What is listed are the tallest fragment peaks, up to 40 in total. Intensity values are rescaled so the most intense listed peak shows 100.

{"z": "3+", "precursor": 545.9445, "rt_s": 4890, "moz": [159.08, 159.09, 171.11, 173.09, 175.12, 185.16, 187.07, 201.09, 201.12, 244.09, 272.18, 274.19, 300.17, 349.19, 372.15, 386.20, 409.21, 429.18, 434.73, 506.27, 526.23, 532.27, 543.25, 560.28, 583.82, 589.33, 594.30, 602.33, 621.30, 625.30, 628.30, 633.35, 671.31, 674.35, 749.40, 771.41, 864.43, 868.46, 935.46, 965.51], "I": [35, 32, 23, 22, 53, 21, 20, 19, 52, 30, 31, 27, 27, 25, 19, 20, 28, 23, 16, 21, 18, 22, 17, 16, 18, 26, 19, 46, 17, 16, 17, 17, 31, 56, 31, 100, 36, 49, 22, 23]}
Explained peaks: y(6) 674.35 | y(7) +P 771.41 | y(7)++ 386.20 | y(8) +P 868.46 | y(8)++ 434.73 | y(9) +P 965.51 | b(2) +IW 300.17 | b(4) +QD 543.25 | b(5) +Q 671.31 | a(2) 272.18 | int. QDQ 372.15 | int. PMEA 429.18 | int. PPMEA 526.23 | int. PPMEAV 625.30 | W immonium 159.09
Putative peptide: IWQDQPPPPMEAVK
Certainty: 90%
Modifications: none | Matched intensity: 42% | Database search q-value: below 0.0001 | Species: Ruegeria pomeroyi | Neutral mass: 1634.812 Da

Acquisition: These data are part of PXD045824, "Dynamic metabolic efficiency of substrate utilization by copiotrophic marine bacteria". The study covers Alteromonas macleodii and Ruegeria pomeroyi DSS-3. Sample conditions: strain: DSS-3; material: cells; medium: acetate. The digest was prepared with trypsin. Instrument = Orbitrap Fusion.